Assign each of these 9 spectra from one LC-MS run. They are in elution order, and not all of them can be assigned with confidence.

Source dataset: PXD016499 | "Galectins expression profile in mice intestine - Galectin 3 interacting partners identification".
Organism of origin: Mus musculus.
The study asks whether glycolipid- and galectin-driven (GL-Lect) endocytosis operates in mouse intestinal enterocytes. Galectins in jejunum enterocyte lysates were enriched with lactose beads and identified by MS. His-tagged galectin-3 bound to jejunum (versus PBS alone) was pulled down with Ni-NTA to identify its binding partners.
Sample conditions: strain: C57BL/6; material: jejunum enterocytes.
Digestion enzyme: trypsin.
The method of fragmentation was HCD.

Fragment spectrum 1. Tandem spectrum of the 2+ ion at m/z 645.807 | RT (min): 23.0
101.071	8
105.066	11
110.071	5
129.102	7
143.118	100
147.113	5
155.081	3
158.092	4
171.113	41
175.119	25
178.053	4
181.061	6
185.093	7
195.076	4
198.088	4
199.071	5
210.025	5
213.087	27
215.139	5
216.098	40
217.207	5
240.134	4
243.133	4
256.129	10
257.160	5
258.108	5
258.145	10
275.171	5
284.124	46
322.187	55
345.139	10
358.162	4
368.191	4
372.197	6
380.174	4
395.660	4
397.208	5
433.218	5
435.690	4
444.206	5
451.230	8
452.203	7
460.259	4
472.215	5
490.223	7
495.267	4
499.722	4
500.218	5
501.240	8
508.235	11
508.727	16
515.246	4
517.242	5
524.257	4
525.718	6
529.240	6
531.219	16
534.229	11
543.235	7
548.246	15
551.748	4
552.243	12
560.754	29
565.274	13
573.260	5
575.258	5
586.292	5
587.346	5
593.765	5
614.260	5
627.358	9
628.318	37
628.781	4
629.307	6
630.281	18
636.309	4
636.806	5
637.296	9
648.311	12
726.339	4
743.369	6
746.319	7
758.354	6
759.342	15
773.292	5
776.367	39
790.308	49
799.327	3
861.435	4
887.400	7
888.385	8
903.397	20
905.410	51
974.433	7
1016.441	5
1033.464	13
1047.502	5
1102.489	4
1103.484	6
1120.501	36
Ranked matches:
#1 (ac)-KSGEEDWKNR (confidence 0.85)
#2 K(ac)SGEEDWKNR (confidence 0.05)
Same sequence; the site is what is uncertain.
Molecular formula: C54H83N17O20
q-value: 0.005
Organism: Mus musculus
Annotation for the leading candidate: 175.12 (y1 +R); 1033.46 (y8); 517.24 (y8++); 1120.50 (y9 +S); 560.75 (y9++); 171.11 (b1 +(ac)-K); 258.15 (b2 +S); 444.21 (b4 +GE); 158.09 (y1-NH3); 1016.44 (y8-NH3); 508.24 (y8-H2O++); 508.73 (y8-NH3++); 1102.49 (y9-H2O); 1103.48 (y9-NH3); 551.75 (y9-H2O++); 552.24 (y9-NH3++); 240.13 (b2-H2O); 143.12 (a1); 636.81 (prec-H2O++); 637.30 (prec-NH3++)

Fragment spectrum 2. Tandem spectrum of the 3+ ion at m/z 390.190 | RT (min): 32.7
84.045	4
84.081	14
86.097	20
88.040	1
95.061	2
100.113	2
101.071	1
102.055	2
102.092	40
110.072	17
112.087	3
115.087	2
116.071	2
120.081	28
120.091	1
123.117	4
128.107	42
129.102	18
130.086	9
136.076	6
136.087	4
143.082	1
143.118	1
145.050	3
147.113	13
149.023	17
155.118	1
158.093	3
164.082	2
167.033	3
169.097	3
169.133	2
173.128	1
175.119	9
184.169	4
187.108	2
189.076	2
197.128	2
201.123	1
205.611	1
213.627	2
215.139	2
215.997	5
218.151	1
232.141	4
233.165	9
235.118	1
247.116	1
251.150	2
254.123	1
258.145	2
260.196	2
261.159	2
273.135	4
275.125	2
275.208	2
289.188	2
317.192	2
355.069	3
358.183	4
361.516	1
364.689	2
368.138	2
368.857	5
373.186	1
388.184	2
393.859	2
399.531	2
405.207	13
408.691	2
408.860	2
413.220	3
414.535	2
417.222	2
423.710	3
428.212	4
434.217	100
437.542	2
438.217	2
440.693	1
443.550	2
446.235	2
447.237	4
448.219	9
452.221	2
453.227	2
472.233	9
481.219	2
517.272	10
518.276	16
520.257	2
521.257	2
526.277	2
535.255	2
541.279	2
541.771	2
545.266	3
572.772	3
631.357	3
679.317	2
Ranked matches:
#1 (+26)-HM(ox)GLFDHAAK (confidence 0.75)
Annotation: 147.11 (y1 +K); 218.15 (y2 +A); 289.19 (y3 +A); 213.63 (y4++ +H); 164.08 (b1 +(+26)-H); 368.14 (b3 +M(ox)G); 481.22 (b4 +L); 440.69 (b7++ +FDH); 129.10 (y1-H2O); 130.09 (y1-NH3); 201.12 (y2-NH3); 417.22 (b4-CH4SO); 679.32 (b6-CH4SO); 136.09 (a1); 453.23 (a4); 368.86 (prec-CH4SO+++); 84.08 (immonium K-NH3); 86.10 (immonium L/I); 88.04 (immonium D); 110.07 (immonium H); 120.08 (immonium F)

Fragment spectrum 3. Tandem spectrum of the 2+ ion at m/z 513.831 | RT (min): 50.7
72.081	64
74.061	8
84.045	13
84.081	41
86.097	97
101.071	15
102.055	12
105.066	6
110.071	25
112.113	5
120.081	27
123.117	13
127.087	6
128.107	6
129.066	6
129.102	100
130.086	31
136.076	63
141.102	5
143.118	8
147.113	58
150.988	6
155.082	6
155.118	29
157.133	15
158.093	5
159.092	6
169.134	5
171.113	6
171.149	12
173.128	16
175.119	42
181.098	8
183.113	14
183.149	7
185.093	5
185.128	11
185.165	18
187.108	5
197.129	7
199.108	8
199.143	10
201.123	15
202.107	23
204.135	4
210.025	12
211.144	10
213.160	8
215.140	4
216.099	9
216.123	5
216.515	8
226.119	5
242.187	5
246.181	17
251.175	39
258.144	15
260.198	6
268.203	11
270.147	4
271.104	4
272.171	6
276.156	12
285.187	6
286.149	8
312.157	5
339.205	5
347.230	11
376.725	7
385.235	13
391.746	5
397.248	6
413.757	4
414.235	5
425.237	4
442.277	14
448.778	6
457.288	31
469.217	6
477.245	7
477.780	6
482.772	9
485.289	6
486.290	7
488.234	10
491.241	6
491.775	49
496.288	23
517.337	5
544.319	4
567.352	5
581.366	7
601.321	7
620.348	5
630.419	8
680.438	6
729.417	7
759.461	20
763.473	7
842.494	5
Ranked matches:
#1 (+26)-IKEIAVTVK (confidence 0.85)
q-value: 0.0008
Organism: Mus musculus
Annotation: 147.11 (y1 +K); 246.18 (y2 +V); 347.23 (y3 +T); 517.34 (y5 +AV); 630.42 (y6 +I); 759.46 (y7 +E); 268.20 (b2 +(+26)-IK); 397.25 (b3 +E); 581.37 (b5 +IA); 680.44 (b6 +V); 129.10 (y1-H2O); 130.09 (y1-NH3); 215.14 (y4-NH3++); 251.18 (b2-NH3); 763.47 (b7-H2O); 112.11 (a1); 72.08 (immonium V); 74.06 (immonium T); 84.05 (immonium E-H2O); 84.08 (immonium K-NH3); 86.10 (immonium L/I); 102.06 (immonium E)

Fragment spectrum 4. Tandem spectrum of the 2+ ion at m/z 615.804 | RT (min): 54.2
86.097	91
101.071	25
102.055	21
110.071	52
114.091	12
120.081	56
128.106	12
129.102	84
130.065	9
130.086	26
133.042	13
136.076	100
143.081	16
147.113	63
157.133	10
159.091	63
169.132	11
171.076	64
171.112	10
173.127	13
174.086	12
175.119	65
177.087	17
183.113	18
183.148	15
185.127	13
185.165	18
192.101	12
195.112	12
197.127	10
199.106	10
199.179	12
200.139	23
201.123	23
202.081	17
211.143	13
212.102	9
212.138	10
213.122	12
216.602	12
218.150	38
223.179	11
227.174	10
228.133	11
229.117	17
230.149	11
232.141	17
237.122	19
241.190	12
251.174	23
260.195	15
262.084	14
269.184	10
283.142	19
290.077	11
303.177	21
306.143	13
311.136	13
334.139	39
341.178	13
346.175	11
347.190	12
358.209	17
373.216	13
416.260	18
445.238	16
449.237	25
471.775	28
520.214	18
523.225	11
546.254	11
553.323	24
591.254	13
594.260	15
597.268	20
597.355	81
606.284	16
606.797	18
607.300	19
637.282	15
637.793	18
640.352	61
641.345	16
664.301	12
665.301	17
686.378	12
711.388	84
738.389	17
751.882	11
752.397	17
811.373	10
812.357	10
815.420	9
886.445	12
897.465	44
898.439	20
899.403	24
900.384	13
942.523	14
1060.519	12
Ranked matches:
#1 (+26)-SGYWASHLAGR (confidence 0.85)
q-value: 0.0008
Organism: Mus musculus
Annotation: 175.12 (y1 +R); 232.14 (y2 +G); 303.18 (y3 +A); 416.26 (y4 +L); 553.32 (y5 +H); 640.35 (y6 +S); 711.39 (y7 +A); 897.47 (y8 +W); 449.24 (y8++); 171.08 (b2 +(+26)-SG); 334.14 (b3 +Y); 520.21 (b4 +W); 591.25 (b5 +A); 347.19 (y7-H2O++); 143.08 (a2); 306.14 (a3); 606.80 (prec-H2O++); 86.10 (immonium L/I); 110.07 (immonium H); 136.08 (immonium Y); 159.09 (immonium W); 607.30 (prec-H2O++ isotope)

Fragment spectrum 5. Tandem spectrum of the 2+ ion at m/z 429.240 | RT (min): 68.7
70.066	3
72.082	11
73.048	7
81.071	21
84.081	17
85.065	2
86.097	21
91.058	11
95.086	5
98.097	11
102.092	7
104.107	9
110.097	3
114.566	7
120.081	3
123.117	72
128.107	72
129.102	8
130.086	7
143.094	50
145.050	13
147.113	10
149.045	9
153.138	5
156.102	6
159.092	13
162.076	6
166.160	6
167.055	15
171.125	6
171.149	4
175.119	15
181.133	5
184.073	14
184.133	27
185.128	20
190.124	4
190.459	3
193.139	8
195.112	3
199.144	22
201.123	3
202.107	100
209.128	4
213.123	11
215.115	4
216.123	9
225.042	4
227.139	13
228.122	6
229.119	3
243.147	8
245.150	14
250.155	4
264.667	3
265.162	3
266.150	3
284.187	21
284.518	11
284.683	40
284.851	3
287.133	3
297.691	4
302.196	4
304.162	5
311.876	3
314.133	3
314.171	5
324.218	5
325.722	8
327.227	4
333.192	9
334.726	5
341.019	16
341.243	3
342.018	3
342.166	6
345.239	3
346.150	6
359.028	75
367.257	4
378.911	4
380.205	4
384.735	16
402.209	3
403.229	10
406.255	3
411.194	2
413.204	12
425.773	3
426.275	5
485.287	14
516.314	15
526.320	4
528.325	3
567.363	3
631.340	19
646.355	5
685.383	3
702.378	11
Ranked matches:
#1 (ac)-LADLVER (confidence 0.70)
Annotation: 175.12 (y1 +R); 304.16 (y2 +E); 403.23 (y3 +V); 516.31 (y4 +L); 631.34 (y5 +D); 702.38 (y6 +A); 156.10 (b1 +(ac)-L); 227.14 (b2 +A); 342.17 (b3 +D); 287.13 (y2-NH3); 209.13 (b2-H2O); 128.11 (a1); 199.14 (a2); 314.17 (a3); 72.08 (immonium V); 86.10 (immonium L/I)

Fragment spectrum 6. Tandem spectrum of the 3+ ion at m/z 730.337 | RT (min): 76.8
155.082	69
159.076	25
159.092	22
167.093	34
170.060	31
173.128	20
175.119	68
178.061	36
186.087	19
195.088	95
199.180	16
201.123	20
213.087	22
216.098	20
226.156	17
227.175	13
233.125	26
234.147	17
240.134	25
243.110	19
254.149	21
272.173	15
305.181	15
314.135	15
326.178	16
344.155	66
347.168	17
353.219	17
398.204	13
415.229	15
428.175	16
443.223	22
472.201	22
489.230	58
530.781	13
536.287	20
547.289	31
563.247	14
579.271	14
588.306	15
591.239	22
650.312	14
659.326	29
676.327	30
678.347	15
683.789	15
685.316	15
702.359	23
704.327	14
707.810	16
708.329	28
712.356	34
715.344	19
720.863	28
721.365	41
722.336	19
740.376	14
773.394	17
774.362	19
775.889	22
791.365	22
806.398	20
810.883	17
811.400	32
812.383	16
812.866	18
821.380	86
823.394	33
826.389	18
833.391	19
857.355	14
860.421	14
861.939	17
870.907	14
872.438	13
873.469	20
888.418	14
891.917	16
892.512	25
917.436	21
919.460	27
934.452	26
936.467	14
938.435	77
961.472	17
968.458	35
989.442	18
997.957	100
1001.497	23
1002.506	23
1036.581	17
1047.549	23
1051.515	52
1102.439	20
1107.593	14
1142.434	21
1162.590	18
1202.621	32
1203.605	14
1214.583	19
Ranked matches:
#1 GHPDLQGQPADDIFESIGDR plus a sodium ion in place of a proton (+21.982 Da), site not determined (confidence 0.90)
Organism: Mus musculus
Annotation: 175.12 (y1 +R); 347.17 (y3 +GD); 547.29 (y5 +SI); 676.33 (y6 +E); 823.39 (y7 +F); 1051.52 (y9 +DI); 891.92 (y16++); 997.96 (y18++ +PD); 195.09 (b2 +GH); 833.39 (b8); 443.22 (y4-NH3); 919.46 (y8-NH3); 989.44 (y18-NH3++); 167.09 (a2)

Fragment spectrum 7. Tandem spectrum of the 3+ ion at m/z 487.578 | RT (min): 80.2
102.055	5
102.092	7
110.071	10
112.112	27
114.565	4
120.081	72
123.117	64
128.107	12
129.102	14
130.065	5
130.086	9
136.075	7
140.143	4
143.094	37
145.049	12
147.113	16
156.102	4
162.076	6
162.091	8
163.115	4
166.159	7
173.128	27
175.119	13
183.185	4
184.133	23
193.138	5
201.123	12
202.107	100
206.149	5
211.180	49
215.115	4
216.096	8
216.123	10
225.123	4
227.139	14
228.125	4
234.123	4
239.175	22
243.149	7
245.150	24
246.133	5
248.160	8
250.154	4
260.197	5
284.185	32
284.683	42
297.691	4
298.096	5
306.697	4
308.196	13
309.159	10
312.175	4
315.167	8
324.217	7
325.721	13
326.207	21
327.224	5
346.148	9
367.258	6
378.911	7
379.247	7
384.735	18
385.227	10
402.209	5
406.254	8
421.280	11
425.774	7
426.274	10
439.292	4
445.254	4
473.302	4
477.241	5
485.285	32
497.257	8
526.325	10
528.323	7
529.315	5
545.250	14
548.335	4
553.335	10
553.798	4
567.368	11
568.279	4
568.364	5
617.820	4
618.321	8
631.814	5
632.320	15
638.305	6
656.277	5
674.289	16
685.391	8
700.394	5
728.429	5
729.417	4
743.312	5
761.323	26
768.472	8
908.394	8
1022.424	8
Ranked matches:
#1 (+26)-VLSLNFSEC(cam)HTK (confidence 0.85)
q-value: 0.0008
Organism: Mus musculus
Annotation: 147.11 (y1 +K); 248.16 (y2 +T); 545.25 (y4 +C(cam)H); 674.29 (y5 +E); 761.32 (y6 +S); 908.39 (y7 +F); 1022.42 (y8 +N); 239.18 (b2 +(+26)-VL); 326.21 (b3 +S); 439.29 (b4 +L); 553.34 (b5 +N); 700.39 (b6 +F); 129.10 (y1-H2O); 130.09 (y1-NH3); 656.28 (y5-H2O); 743.31 (y6-H2O); 308.20 (b3-H2O); 421.28 (b4-H2O); 211.18 (a2); 315.17 (int(SLN)); 102.06 (immonium E); 110.07 (immonium H); 120.08 (immonium F)

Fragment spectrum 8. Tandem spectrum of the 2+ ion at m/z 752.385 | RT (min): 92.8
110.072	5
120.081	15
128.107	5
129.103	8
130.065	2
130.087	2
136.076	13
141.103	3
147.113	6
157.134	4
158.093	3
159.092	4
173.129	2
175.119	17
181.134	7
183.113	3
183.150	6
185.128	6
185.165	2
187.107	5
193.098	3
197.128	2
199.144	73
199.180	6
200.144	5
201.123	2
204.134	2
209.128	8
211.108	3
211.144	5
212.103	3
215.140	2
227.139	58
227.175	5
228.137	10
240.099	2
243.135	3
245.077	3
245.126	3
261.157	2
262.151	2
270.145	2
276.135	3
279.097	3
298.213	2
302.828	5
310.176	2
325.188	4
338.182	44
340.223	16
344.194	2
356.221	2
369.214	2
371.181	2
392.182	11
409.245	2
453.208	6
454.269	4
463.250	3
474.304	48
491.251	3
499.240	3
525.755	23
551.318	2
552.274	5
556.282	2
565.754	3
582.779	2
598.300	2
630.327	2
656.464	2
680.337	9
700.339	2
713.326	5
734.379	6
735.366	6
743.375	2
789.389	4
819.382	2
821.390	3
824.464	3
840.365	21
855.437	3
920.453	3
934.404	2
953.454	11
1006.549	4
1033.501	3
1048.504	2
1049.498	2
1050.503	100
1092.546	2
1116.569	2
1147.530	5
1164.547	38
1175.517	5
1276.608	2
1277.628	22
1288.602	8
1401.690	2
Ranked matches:
#1 (ac)-AILNPLC(cam)QVDYR (confidence 0.80)
Annotation: 175.12 (y1 +R); 338.18 (y2 +Y); 453.21 (y3 +D); 552.27 (y4 +V); 680.34 (y5 +Q); 840.37 (y6 +C(cam)); 953.45 (y7 +L); 1050.50 (y8 +P); 525.76 (y8++); 1164.55 (y9 +N); 582.78 (y9++); 1277.63 (y10 +L); 227.14 (b2 +(ac)-AI); 340.22 (b3 +L); 454.27 (b4 +N); 551.32 (b5 +P); 158.09 (y1-NH3); 1147.53 (y9-NH3); 209.13 (b2-H2O); 199.14 (a2); 743.38 (prec-H2O++); 183.15 (int(PL-CO)); 199.18 (int(IL-CO)); 211.14 (int(PL)); 212.10 (int(NP)); 227.18 (int(IL)); 279.10 (int(DY)); 325.19 (int(LNP)); 598.30 (int(PLC(cam)QV)); 713.33 (int(PLC(cam)QVD)); 136.08 (immonium Y)

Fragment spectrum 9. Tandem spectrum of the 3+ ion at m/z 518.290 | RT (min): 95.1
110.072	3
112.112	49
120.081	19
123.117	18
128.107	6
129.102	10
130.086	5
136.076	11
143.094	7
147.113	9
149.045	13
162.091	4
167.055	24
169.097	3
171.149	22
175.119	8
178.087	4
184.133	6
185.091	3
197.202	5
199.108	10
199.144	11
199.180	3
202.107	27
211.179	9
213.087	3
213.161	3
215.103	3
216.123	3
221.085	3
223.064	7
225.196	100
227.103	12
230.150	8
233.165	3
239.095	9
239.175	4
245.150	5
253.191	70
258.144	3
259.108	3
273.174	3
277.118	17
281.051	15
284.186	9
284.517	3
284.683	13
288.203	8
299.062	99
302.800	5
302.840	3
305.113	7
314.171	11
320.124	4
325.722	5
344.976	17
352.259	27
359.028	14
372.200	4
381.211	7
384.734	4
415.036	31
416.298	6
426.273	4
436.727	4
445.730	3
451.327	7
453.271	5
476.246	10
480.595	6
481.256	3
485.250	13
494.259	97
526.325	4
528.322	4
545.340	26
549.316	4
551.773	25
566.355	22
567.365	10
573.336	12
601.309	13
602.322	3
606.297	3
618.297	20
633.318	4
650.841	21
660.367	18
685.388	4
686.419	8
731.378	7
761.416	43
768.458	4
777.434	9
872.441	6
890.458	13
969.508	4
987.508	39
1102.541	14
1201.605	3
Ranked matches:
#1 (+26)-LLVVDPETDERLK (confidence 0.85)
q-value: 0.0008
Annotation: 147.11 (y1 +K); 416.30 (y3 +RL); 545.34 (y4 +E); 273.17 (y4++); 660.37 (y5 +D); 761.42 (y6 +T); 381.21 (y6++); 890.46 (y7 +E); 445.73 (y7++); 987.51 (y8 +P); 494.26 (y8++); 1102.54 (y9 +D); 551.77 (y9++); 1201.61 (y10 +V); 601.31 (y10++); 650.84 (y11++ +V); 253.19 (b2 +(+26)-LL); 352.26 (b3 +V); 451.33 (b4 +V); 566.36 (b5 +D); 129.10 (y1-H2O); 130.09 (y1-NH3); 872.44 (y7-H2O); 436.73 (y7-H2O++); 969.51 (y8-H2O); 485.25 (y8-H2O++); 112.11 (a1); 225.20 (a2); 171.15 (int(VV-CO)); 185.09 (int(DP-CO)); 199.11 (int(PE-CO)); 199.14 (int(VV)); 213.09 (int(DP)); 213.16 (int(LV)); 215.10 (int(VD)); 227.10 (int(PE)); 314.17 (int(VVD))